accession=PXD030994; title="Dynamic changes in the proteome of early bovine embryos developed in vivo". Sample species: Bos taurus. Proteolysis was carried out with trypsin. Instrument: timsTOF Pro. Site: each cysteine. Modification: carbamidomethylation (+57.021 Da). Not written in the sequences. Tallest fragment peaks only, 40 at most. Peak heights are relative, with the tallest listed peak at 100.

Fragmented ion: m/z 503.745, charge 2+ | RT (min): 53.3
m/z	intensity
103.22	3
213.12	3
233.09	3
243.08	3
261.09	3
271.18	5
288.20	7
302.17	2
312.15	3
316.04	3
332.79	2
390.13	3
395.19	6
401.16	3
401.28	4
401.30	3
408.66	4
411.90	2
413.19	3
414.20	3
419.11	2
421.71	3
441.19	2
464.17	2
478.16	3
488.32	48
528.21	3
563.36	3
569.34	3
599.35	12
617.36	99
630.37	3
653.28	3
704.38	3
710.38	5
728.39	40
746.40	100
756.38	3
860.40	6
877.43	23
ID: (ac)-SMEESIIR
Certainty: very high, 99%
Mods: acetylation on the N-terminus; Calculated mass: 1005.4801 Da; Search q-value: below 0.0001; Source protein: Major vault protein (MVP, Q3SYU9); Position in protein: 2-9; Precursor neutral mass: 1005.475 Da; Order not fixed by the main ion series: I7-R8
Peak labels: a2 at 233.09; b2-H2O at 243.08; b2 at 261.09; y2-NH3 at 271.18; y2 at 288.20; b3 at 390.13; y3 at 401.28; y4 at 488.32; y5-H2O at 599.35; y5 at 617.36; y6-H2O at 728.39; y6 at 746.40; y7-NH3 at 860.40; y7 at 877.43